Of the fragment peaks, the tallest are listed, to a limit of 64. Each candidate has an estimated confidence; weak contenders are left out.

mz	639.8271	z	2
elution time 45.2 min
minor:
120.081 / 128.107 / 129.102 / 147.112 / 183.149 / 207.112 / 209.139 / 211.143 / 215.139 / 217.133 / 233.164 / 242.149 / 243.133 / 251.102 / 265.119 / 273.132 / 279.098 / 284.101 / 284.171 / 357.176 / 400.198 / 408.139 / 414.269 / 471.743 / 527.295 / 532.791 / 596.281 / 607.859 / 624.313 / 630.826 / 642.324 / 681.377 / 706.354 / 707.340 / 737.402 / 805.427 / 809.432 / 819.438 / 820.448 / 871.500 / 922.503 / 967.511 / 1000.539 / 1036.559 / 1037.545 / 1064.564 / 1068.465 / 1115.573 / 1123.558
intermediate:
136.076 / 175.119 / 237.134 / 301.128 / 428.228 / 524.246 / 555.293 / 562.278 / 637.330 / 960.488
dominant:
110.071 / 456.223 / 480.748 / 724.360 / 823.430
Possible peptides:
  (+42.01)-LYHVSISFDR - fairly high
Modifications: acetylation on the N-terminus | Molecular formula: C59H87N15O17 | Calculated monoisotopic mass: 1277.6404 Da | Precursor mass error: -0.6 ppm | Matched intensity: 82% | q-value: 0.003 | Measured neutral mass: 1277.640 Da | Stretches of unproven order: S7-D9
Ion assignments:
- 110.071: immonium H
- 120.081: immonium F
- 128.107: a1
- 136.076: immonium Y
- 175.119: y1
- 209.139: int(HV-CO)
- 237.134: int(HV)
- 273.132: int(YH-CO)
- 301.128: int(YH)
- 400.198: int(YHV)
- 428.228: a3
- 456.223: b3
- 471.743: y8-H2O++
- 480.748: y8++
- 524.246: y4
- 527.295: a4
- 555.293: b4
- 562.278: y9++
- 624.313: b5-H2O
- 630.826: p-H2O++
- 637.330: y5
- 642.324: b5
- 706.354: y6-H2O
- 707.340: y6-NH3
- 724.360: y6
- 737.402: b6-H2O
- 805.427: y7-H2O
- 823.430: y7
- 960.488: y8
- 1123.558: y9

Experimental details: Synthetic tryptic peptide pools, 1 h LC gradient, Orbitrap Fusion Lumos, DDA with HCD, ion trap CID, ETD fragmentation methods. The sample: run type: standard; material: synthetic tryptic peptide pool. The technique used to fragment the peptides was HCD. No biological sample was used; the peptides were synthesised.